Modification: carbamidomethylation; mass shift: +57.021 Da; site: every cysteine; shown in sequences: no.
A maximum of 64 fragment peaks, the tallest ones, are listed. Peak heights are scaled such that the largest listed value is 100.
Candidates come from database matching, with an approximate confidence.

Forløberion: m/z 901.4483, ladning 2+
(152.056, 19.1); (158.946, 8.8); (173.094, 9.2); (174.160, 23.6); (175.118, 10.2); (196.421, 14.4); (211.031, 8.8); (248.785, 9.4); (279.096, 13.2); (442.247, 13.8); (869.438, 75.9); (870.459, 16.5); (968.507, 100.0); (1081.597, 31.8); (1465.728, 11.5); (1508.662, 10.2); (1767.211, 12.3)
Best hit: EDSFELIVCHANVIR (prob. 90%)
Molecular formula: C78H124N22O25S
Calculated monoisotopic mass: 1800.8829 Da
Bond coverage: 4 of 14
Protein match: Serine/threonine-protein phosphatase Pgam5, mitochondrial (pgam-5, Q09422)
Residues: 216-230
Protein's organism: Caenorhabditis elegans
Measured neutral mass: 1800.882 Da
Matched peaks:
175.118 → y1
869.438 → y7
968.507 → y8
1081.597 → y9

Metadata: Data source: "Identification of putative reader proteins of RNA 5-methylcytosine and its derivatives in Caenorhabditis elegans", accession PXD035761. Organism of origin: Caenorhabditis elegans. The sample was digested using trypsin. Tandem mass spectra were obtained on Q Exactive. These are deconvoluted peaks, so an ion of higher charge, the precursor included, can appear at its 1+ m/z.